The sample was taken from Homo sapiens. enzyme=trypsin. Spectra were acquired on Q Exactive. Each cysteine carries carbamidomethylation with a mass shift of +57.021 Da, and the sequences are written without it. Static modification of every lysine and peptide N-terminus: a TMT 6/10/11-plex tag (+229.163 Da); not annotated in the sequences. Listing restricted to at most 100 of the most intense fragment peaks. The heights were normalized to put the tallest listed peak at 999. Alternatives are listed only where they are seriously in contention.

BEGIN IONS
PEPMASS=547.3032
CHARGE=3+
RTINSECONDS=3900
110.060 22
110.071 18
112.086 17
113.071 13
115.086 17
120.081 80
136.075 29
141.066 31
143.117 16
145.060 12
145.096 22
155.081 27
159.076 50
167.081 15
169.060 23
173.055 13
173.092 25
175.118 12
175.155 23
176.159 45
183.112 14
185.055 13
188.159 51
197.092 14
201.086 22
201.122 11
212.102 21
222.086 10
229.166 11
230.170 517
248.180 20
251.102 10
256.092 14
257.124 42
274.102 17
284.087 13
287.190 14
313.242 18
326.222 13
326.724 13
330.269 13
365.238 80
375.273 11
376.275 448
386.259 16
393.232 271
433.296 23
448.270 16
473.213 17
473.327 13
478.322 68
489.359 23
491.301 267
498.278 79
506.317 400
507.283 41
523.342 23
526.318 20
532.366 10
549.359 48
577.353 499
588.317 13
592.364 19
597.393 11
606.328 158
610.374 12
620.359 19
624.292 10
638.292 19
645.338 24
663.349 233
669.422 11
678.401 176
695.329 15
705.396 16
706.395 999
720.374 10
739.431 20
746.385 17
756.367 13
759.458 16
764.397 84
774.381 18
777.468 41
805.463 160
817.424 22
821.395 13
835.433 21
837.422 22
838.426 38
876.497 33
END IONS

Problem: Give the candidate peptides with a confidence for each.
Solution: YLAEVATGDDK
Probability: 0.99

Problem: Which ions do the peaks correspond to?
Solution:
y(1): 376.275
y(2): 491.301
y(3): 606.328
y(4): 663.349
y(5): 764.397
y(6): 835.433
b(1): 393.232
b(2): 506.317
b(3): 577.353
b(4): 706.395
b(5): 805.463
b(6): 876.497
y(3)-H2O: 588.317
y(4)-H2O: 645.338
y(5)-H2O: 746.385
y(6)-H2O: 817.424
a(1): 365.238
a(2): 478.322
a(3): 549.359
a(4): 678.401
a(5): 777.468
internal-TG-H2O: 141.066
internal-GD-CO: 145.060
internal-AT-CO: 145.096
internal-AT-H2O: 155.081
internal-TG: 159.076
internal-GD: 173.055
internal-AT: 173.092
internal-AE: 201.086
internal-TGD-H2O: 256.092
internal-TGD: 274.102
imm Y: 136.075
whole tag: 230.170

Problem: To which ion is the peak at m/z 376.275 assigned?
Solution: At m/z 376.275 the ion is y(1), which denotes the last residue (K), charge 1+.

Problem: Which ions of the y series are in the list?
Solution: y1, y2, y3, y4, y5 and y6.

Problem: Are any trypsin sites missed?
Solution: None were missed.